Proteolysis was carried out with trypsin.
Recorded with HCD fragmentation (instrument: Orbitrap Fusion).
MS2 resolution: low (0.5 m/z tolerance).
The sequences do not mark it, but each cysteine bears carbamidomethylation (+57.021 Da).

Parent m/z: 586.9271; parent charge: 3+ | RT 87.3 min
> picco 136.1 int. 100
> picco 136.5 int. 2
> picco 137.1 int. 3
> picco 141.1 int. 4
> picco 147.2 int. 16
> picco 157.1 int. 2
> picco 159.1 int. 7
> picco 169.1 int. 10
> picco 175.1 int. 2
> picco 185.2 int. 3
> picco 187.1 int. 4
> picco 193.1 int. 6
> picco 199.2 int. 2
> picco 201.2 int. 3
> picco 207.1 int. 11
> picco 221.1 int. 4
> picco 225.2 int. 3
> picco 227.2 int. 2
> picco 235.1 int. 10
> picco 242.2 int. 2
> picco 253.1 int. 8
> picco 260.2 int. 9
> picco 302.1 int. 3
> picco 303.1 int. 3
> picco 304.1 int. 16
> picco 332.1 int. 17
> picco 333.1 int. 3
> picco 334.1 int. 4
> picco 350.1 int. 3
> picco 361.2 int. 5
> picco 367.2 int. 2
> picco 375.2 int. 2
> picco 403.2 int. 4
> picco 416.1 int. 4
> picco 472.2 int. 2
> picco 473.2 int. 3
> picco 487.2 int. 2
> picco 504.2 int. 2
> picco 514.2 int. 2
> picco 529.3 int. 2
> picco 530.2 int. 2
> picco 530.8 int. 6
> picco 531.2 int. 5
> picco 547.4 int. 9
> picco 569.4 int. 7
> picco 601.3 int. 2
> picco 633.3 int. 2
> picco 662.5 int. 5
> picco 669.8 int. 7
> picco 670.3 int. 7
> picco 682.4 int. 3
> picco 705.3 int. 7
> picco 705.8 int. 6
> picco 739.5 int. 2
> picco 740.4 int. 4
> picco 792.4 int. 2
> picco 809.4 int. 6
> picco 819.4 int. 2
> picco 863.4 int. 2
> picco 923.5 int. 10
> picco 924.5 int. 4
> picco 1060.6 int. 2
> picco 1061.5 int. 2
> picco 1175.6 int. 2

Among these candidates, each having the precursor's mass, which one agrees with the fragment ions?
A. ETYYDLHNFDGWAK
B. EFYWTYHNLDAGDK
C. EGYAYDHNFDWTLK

Option C.

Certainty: 0.99
Annotation: y(1) at 147.2 | y(2) at 260.2 | y(3) at 361.2 | y(4) at 547.4 | y(5) at 662.5 | y(6) at 809.4 | y(7) at 923.5 | y(8) at 1060.6 | y(8) 2+ at 530.8 | y(9) at 1175.6 | y(10) 2+ at 669.8 | y(11) 2+ at 705.3 | b(2) at 187.1 | b(3) at 350.1 | b(2)-H2O at 169.1 | b(3)-H2O at 332.1 | b(4)-H2O at 403.2 | Y immonium at 136.1 | y(7) iso1 at 924.5